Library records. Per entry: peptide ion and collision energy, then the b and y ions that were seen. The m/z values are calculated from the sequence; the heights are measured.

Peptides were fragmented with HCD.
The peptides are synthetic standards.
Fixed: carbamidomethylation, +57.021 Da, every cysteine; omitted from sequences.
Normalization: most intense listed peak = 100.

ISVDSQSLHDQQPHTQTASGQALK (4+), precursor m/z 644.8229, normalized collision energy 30
147.113:13 "y1"
201.123:33 "b2"
260.197:7 "y2"
331.234:3 "y3"
502.772:2 "y10++"
571.302:4 "y11++"
582.955:3 "y16+++"
603.346:2 "y6"
619.828:13 "y12++"
630.309:2 "b6"
649.661:3 "y18+++"
674.383:4 "y7"
683.857:3 "y13++"
692.347:4 "y19+++"
717.341:3 "b7"
718.344:2 "b13++"
721.358:31 "y20+++"
747.887:6 "y14++"
759.700:52 "y21+++"
775.431:6 "y8"
792.723:61 "y22+++"
805.400:10 "y15++"
810.726:3 "b23+++"
821.733:100 "y23+++"
837.398:2 "b15++"
873.930:22 "y16++"
903.489:5 "y9"
930.472:7 "y17++"
973.988:13 "y18++"
1004.537:9 "y10"
1059.496:4 "b20++"
1159.044:3 "b22++"
1238.649:5 "y12"

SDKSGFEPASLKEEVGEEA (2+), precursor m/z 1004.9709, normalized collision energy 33
203.066:10 "b2"
219.098:17 "y2"
331.161:35 "b3"
405.162:7 "y4"
418.193:56 "b4"
460.211:10 "b9++"
475.215:27 "b5"
504.230:21 "y5"
622.283:49 "b6"
688.838:14 "b13++"
751.326:100 "b7"
753.360:31 "b14++"
762.315:4 "y7"
802.894:19 "b15++"
831.404:8 "b16++"
848.378:4 "b8"
890.410:47 "y8"
895.926:14 "b17++"
903.941:19 "y17++"
919.416:24 "b9"
960.447:23 "b18++"
1003.494:16 "y9"
1006.448:16 "b10"
1090.526:22 "y10"
1119.532:26 "b11"
1161.563:7 "y11"
1247.627:11 "b12"
1258.616:95 "y12"
1376.669:8 "b13"
1387.659:8 "y13"
1505.712:12 "b14"
1534.727:6 "y14"
1591.749:9 "y15"
1604.780:6 "b15"
1661.802:5 "b16"
1678.781:12 "y16"

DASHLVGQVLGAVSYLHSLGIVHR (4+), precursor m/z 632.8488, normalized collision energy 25
175.119:1 "y1"
187.071:1 "b2"
312.178:1 "y2"
404.701:9 "b8++"
411.246:1 "y3"
454.235:20 "b9++"
459.767:1 "y8++"
460.930:1 "y12+++"
484.609:1 "y13+++"
503.616:3 "y14+++"
510.777:8 "b10++"
516.309:1 "y9++"
524.246:1 "b5"
539.288:7 "b11++"
541.311:11 "y15+++"
574.333:2 "y16+++"
574.807:4 "b12++"
581.352:2 "y5"
597.841:4 "y10++"
623.315:3 "b6"
624.341:2 "b13++"
641.357:17 "y11++"
667.857:1 "b14++"
680.336:1 "b7"
690.891:14 "y12++"
694.436:1 "y6"
726.410:11 "y13++"
754.920:100 "y14++"
781.441:2 "y22+++"
781.468:2 "y7"
808.395:18 "b8"
811.462:25 "y15++"
860.996:4 "y16++"
907.463:27 "b9"
918.527:2 "y8"
1020.547:1 "b10"
1031.611:1 "y9"
1077.569:1 "b11"
1148.606:1 "b12"

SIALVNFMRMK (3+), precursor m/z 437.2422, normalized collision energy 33
147.113:9 "y1"
201.123:33 "b2"
272.160:7 "b3"
278.153:4 "y2"
356.685:3 "y5++"
413.707:16 "y6++"
434.254:9 "y3"
463.241:29 "y7++"
519.783:14 "y8++"
555.302:27 "y9++"
565.295:27 "y4"
712.363:38 "y5"
826.406:100 "y6"
925.475:55 "y7"
1038.559:3 "y8"

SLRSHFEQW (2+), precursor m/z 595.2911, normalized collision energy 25
201.123:1 "b2"
205.097:14 "y1"
291.161:1 "b5++"
333.156:13 "y2"
357.224:4 "b3"
364.696:5 "b6++"
429.217:24 "b7++"
444.257:2 "b4"
462.198:3 "y3"
493.246:100 "b8++"
581.315:21 "b5"
609.267:3 "y4"
728.384:17 "b6"
833.358:2 "y6"
857.426:37 "b7"
989.459:2 "y7"

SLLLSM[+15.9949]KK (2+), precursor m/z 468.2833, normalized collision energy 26
147.113:5 "y1"
201.123:73 "b2"
275.208:3 "y2"
311.683:2 "y5++"
314.207:34 "b3"
368.225:59 "y6++"
422.243:4 "y3"
424.767:11 "y7++"
427.292:4 "b4"
509.275:42 "y4"
622.359:71 "y5"
735.443:100 "y6"

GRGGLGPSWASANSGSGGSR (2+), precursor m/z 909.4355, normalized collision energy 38
175.119:48 "y1"
214.130:31 "b2"
271.151:16 "b3"
319.172:6 "y3"
328.173:6 "b4"
376.194:14 "y4"
441.257:16 "b5"
463.226:12 "y5"
498.278:22 "b6"
520.247:20 "y6"
607.279:31 "y7"
660.800:7 "y14++"
682.363:25 "b8"
721.322:33 "y8"
792.359:29 "y9"
868.442:29 "b9"
879.391:100 "y10"
939.480:27 "b10"
950.429:88 "y11"
1026.512:18 "b11"
1097.549:17 "b12"
1136.508:46 "y12"
1211.592:17 "b13"
1223.540:27 "y13"
1298.624:6 "b14"
1320.593:45 "y14"
1377.614:46 "y15"
1604.741:19 "y18"

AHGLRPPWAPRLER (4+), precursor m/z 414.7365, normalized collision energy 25
175.119:2 "y1"
209.103:14 "b2"
266.125:1 "b3"
268.159:1 "b5++"
304.162:1 "y2"
305.836:1 "b8+++"
316.685:1 "b6++"
335.703:1 "y5++"
342.194:1 "y8+++"
365.211:1 "b7++"
371.222:1 "y6++"
374.545:1 "y9+++"
379.209:1 "b4"
413.900:1 "b11+++"
417.246:1 "y3"
426.579:1 "y10+++"
451.595:1 "b12+++"
458.251:1 "b8++"
464.274:4 "y11+++"
483.281:100 "y12+++"
493.770:1 "b9++"
494.609:1 "b13+++"
512.788:2 "y8++"
528.967:9 "y13+++"
535.310:1 "b5"
561.314:5 "y9++"
724.418:1 "y12++"

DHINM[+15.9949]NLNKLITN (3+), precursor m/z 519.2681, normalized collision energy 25
133.061:100 "y1"
234.108:62 "y2"
253.093:12 "b2"
314.131:9 "b5++"
347.193:3 "y3"
366.177:8 "b3"
371.153:21 "b6++"
408.253:2 "y7++"
427.695:9 "b7++"
460.277:1 "y4"
480.220:11 "b4"
548.764:10 "b9++"
588.372:7 "y5"
595.814:2 "y10++"
605.306:68 "b10++"
627.255:14 "b5"
661.848:39 "b11++"
702.414:53 "y6"
712.372:17 "b12++"
741.298:42 "b6"
815.499:6 "y7"
854.383:9 "b7"
929.541:2 "y8"
968.425:8 "b8"
1096.520:2 "b9"

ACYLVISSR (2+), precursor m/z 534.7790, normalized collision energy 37
175.119:19 "y1"
232.075:62 "b2"
262.151:8 "y2"
349.183:23 "y3"
395.138:20 "b3"
462.267:49 "y4"
508.222:4 "b4"
561.336:66 "y5"
674.420:72 "y6"
837.483:100 "y7"
997.514:3 "y8"

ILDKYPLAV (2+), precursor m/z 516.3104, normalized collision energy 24
118.086:28 "y1"
189.123:47 "y2"
227.175:46 "b2"
302.207:1 "y3"
342.202:5 "b3"
365.710:11 "b6++"
399.260:20 "y4"
422.252:8 "b7++"
457.771:27 "b8++"
459.768:4 "y8++"
470.297:6 "b4"
562.324:6 "y5"
633.361:12 "b5"
690.419:6 "y6"
730.413:6 "b6"
805.445:100 "y7"
843.497:45 "b7"
914.535:38 "b8"
918.529:29 "y8"

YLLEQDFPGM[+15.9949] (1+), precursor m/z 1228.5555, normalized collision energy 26
166.053:3 "y1"
223.075:4 "y2"
277.155:9 "b2"
320.127:100 "y3"
390.239:6 "b3"
467.196:47 "y4"
519.281:11 "b4"
582.223:5 "y5"
647.340:13 "b5"
710.281:13 "y6"
762.367:39 "b6"
839.324:8 "y7"
909.435:69 "b7"
952.408:6 "y8"
1006.488:5 "b8"
1063.510:6 "b9"
1065.492:1 "y9"

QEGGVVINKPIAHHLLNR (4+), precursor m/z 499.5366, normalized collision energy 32
175.119:7 "y1"
258.108:3 "b2"
289.162:3 "y2"
326.698:34 "y5++"
357.545:3 "y9+++"
395.228:9 "y6++"
402.246:19 "y3"
430.746:12 "y7++"
438.258:6 "y11+++"
471.220:1 "b5"
475.953:19 "y12+++"
487.288:6 "y8++"
508.976:29 "y13+++"
515.330:30 "y4"
535.815:100 "y9++"
541.998:5 "y14+++"
561.006:5 "y15+++"
570.288:1 "b6"
580.013:22 "y16+++"
599.862:19 "y10++"
652.389:29 "y5"
656.883:35 "y11++"
713.425:29 "y12++"
762.960:11 "y13++"
789.448:11 "y6"
860.485:12 "y7"
973.569:4 "y8"
1070.622:24 "y9"